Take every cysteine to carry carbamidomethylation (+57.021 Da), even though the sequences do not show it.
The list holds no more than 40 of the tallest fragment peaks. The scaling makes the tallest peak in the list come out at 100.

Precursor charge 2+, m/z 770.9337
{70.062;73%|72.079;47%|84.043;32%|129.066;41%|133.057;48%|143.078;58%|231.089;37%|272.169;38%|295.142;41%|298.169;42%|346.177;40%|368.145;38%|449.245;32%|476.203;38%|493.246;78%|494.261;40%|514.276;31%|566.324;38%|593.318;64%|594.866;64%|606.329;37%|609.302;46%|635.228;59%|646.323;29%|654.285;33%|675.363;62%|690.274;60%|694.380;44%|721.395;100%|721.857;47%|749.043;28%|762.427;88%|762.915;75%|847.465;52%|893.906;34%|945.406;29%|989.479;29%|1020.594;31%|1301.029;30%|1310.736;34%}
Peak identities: y3 +NGR (346.177), y4 +F (493.246), y5 +L (606.329), y7 +QL (847.465), y12++ (721.395), b5 (566.324), b6 +Q (694.380), immonium V (72.079), immonium Q-NH3 (84.043)
First choice: VPLQQQQLLFNGR (0.99)
Modifications: none | Chemical formula: C69H113N21O19 | Monoisotopic mass: 1539.8522 Da | Explained intensity: 25% | Bond coverage: 6 of 12 | Protein: DNA damage-inducible protein 1 (L484_023749, W9RCT4) | Precursor neutral mass: 1539.853 Da | Order not fixed by the main ion series: P2-Q5, Q7-L8, N11-R13

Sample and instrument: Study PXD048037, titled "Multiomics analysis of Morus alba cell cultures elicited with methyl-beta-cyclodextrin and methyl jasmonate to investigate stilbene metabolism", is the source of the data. The sample analysed here came from Morus alba. The digest was prepared with trypsin. Spectra were recorded on 6550 iFunnel Q-TOF LC/MS using CID fragmentation.